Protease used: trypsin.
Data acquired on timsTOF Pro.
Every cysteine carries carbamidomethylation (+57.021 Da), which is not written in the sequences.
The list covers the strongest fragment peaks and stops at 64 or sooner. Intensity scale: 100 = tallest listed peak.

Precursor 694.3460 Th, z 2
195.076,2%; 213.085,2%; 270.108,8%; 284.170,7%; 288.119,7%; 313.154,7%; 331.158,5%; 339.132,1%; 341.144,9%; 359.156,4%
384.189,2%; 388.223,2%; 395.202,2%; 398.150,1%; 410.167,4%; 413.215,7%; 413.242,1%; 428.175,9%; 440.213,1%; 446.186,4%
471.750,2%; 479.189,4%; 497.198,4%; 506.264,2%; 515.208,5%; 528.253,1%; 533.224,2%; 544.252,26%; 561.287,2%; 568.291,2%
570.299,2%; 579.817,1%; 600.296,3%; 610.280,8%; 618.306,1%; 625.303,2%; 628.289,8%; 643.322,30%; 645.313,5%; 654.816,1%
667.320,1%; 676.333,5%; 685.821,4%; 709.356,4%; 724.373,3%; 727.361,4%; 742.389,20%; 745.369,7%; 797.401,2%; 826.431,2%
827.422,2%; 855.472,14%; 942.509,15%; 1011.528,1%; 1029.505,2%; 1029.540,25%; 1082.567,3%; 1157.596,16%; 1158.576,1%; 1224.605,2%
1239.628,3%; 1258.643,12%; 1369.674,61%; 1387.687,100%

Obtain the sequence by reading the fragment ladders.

The precursor's neutral mass is 1386.677 Da, given m/z 694.3460 and charge 2+.

Start at 19.018 (water plus a proton) and follow the y series from the C-terminus:
y2 284.170: +265.152 = a gap consistent with H + K
y3 413.215: +129.045 = E
y4 544.252: +131.037 = M
y5 643.322: +99.070 = V
y6 742.389: +99.067 = V
y7 855.472: +113.083 = L/I
y8 942.509: +87.037 = S
y9 1029.540: +87.031 = S
y 1157.596: +128.056 = a gap consistent with Q, or A + G
y 1258.643: +101.047 = T
Step from the last y ion to MH+: 129.04 = E

Series: b; read from: N-terminus; start: a proton (1.007):
b 288.119: +287.112 = a gap consistent with T + W
b 359.156: +71.037 = A
b 446.186: +87.030 = S
b 533.224: +87.038 = S
b 745.369: +212.145 = a gap consistent with L/I + V

Between the cleavages of b 288.119 and y 1157.596, by the precursor mass: 57.02 = G

So far the sequence reads ETGASSLVVME<265.152>, with masses in place of the unread parts. Each L may be isoleucine.

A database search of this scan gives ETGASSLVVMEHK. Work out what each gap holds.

The gap of 265.152 is HK, calculated 265.154.
Whole peptide: calculated 1386.681 Da, measured 1386.677.

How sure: 0.99
Matched peaks: 284.17 (y2 +HK), 413.22 (y3 +E), 544.25 (y4 +M), 643.32 (y5 +V), 742.39 (y6 +V), 855.47 (y7 +L), 942.51 (y8 +S), 471.75 (y8++), 1029.54 (y9 +S), 1157.60 (y11 +GA), 1258.64 (y12 +T), 288.12 (b3 +ETG), 359.16 (b4 +A), 446.19 (b5 +S), 533.22 (b6 +S), 745.37 (b8 +LV), 395.20 (y3-H2O), 625.30 (y5-H2O), 724.37 (y6-H2O), 1011.53 (y9-H2O), 506.26 (y9-H2O++), 1082.57 (y10-H2O), 570.30 (y11-H2O++), 213.09 (b2-H2O), 270.11 (b3-H2O), 341.14 (b4-H2O), 428.18 (b5-H2O), 515.21 (b6-H2O), 628.29 (b7-H2O), 727.36 (b8-H2O), 826.43 (b9-H2O), 331.16 (a4), 1387.69 (precursor), 398.15 (internal MEH)